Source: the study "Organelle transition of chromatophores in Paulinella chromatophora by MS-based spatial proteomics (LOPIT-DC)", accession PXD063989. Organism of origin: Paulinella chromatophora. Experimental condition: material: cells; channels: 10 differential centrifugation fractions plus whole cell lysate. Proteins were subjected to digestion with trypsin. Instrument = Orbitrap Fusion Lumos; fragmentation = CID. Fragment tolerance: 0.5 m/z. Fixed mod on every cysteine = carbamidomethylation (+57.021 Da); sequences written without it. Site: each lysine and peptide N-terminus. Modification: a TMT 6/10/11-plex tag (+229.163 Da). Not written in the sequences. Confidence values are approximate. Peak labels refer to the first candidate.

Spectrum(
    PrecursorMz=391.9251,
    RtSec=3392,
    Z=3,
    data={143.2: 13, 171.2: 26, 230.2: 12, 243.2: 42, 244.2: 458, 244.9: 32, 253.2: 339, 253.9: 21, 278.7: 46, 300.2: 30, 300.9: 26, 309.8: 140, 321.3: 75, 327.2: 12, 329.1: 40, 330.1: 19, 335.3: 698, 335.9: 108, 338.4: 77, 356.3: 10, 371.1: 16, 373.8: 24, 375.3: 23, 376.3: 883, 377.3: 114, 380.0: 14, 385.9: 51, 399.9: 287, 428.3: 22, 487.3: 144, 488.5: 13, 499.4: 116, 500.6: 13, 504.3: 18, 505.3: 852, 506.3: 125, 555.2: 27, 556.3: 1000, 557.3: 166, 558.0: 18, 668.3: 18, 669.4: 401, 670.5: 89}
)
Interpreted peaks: 376.3 y1 +K; 505.3 y2 +E; 253.2 y2++; 309.8 y3++ +L; 338.4 y4++ +G; 373.8 y5++ +A; 329.1 b1 +V; 428.3 b2 +V; 499.4 b3 +A; 556.3 b4 +G; 278.7 b4++; 669.4 b5 +L; 335.3 b5++; 399.9 b6++ +E; 487.3 y2-H2O; 385.9 p-H2O+++; 377.3 y1 13C; 488.5 y2-H2O 13C; 506.3 y2 13C; 557.3 b4 13C; 670.5 b5 13C
Suggested sequence: VVAGLEK, probability 99%
Calculated monoisotopic mass: 1172.7535 Da | Error: +0.0 ppm | Explained intensity: 85% | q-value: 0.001 | Order not fixed by the main ion series: none